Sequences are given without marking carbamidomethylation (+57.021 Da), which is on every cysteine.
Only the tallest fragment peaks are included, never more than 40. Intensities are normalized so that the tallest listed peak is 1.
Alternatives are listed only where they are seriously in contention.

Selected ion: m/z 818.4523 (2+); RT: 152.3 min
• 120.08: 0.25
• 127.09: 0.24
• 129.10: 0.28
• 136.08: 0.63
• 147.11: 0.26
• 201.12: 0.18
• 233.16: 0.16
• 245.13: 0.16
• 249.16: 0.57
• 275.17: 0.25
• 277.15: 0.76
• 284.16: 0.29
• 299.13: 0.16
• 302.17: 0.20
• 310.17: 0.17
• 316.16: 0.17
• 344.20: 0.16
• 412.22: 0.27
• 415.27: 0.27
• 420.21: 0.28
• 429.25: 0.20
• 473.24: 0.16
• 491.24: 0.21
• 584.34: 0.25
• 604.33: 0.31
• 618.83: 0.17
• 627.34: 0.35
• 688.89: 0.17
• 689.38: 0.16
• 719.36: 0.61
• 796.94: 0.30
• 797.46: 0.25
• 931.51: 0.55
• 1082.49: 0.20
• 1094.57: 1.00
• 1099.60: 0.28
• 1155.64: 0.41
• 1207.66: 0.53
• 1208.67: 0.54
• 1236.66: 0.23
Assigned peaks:
147.11,y1+
420.21,y4+
491.24,y5+
604.33,y6+
719.36,y7+
931.51,y9+
1094.57,y10+
1207.66,y11+
429.25,b4+
473.24,y5-H2O+
412.22,b4-NH3+
129.10,a1+
249.16,internal-LY-CO
277.15,internal-LY
136.08,imm(Y)
1208.67,y11+ M+1
First choice: (carb)-LSGKLYLVDLAGSEK, probability 70%; LSGK(carb)LYLVDLAGSEK, probability 25%

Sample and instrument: Source species: Homo sapiens. Sample conditions: strain: LoVo. Protein cleavage by trypsin. Peptides were fragmented with HCD.